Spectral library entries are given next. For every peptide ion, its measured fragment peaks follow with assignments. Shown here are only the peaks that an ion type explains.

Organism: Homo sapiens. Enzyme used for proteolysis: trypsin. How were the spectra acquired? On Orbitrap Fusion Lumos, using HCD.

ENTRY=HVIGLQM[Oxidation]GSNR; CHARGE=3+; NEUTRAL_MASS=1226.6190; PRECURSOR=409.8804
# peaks
(110.071, 999) [immonium H] / (175.119, 899) [y1] / (209.140, 724) [a2] / (237.135, 528) [b2] /
(407.240, 585) [b4] / (433.216, 873) [y4] / (492.329, 165) [a5] / (516.252, 472) [y5-CH4SO] /
(520.326, 326) [b5] / (580.250, 204) [y5]
//
Confidence in the match: 99%